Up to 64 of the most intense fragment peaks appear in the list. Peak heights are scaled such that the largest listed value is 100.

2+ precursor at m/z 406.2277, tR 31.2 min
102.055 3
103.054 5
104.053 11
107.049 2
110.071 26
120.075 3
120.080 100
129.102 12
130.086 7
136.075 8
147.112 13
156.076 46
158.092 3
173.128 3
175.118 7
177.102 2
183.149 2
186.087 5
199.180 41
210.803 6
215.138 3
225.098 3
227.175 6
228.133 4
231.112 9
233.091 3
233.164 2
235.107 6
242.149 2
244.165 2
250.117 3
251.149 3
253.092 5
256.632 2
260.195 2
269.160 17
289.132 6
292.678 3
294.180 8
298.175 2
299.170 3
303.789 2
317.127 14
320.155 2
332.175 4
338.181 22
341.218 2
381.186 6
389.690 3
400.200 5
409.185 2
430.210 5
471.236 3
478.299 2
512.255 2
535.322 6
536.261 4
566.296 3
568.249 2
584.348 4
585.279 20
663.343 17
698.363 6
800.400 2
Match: IINAMLH (0.98)
Modified residues: none | Molecular formula: C36H62N10O9S | Theoretical neutral mass: 810.4422 Da | Mass error: -1.7 ppm | Intensity explained: 39% | Backbone bonds with an ion: 6 of 6 | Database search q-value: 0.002 | Observed mass: 810.441 Da | Cleavage: one end was not made by the enzyme | Stretches of unproven order: none
Explained peaks:
- y1, 156.08
- y2, 269.16
- y3, 400.20
- y4, 471.24
- y5, 585.28
- y6, 698.36
- b2, 227.18
- b3, 341.22
- y2-H2O, 251.15
- y5-NH3, 568.25
- a2, 199.18
- int. INA, 299.17
- int. NAM, 317.13
- int. INAM, 430.21
- immonium M, 104.05
- immonium H, 110.07

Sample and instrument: Sample: Actinia fragacea. The sample: extract: SDT buffer protein extract, trypsin digest. Proteins were subjected to digestion with trypsin. Tandem mass spectra were obtained on Q Exactive HF by means of HCD fragmentation.